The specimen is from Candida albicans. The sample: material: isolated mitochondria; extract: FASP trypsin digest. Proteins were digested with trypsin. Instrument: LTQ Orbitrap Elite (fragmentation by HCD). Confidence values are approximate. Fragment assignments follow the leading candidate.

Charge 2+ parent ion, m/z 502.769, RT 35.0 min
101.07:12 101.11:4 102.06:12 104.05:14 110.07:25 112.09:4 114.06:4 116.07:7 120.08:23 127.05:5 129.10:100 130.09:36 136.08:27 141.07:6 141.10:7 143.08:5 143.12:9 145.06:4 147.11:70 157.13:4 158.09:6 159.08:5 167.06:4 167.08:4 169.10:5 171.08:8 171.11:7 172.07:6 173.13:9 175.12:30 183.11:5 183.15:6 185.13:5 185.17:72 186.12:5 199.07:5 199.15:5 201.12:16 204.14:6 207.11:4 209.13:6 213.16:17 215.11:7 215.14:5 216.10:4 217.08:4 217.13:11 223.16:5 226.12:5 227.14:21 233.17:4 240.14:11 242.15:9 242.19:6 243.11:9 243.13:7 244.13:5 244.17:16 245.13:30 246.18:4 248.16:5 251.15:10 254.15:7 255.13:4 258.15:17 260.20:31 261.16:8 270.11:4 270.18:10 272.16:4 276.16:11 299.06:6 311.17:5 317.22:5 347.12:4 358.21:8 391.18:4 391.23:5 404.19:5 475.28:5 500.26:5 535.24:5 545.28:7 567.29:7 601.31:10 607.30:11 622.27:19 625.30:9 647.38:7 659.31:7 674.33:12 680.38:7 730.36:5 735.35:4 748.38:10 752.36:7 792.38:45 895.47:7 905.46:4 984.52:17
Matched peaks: {"y1 +K": 147.11, "y2 +E": 276.16, "y3 +D": 391.18, "y5 +GS": 535.24, "y6 +S": 622.27, "y7 +I": 735.35, "y8 +G": 792.38, "y9 +I": 905.46, "b2 +VI": 213.16, "b3 +G": 270.18, "y1-H2O": 129.10, "y1-NH3": 130.09, "y2-H2O": 258.15, "a2": 185.17, "a3": 242.19, "internal SGSD": 347.12, "imm K": 101.11, "imm E": 102.06}
Suggested sequence: VIGISGSDEK
Conf.: 99%
Modified residues: none
Calculated mass: 1003.5186 Da
Intensity explained: 39%
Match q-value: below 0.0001
From protein: Enoyl reductase (ER) domain-containing protein (CAALFM_C406710WA, A0A1D8PMM8)
Location: 200-209
Species: Candida albicans
Observed mass: 1003.523 Da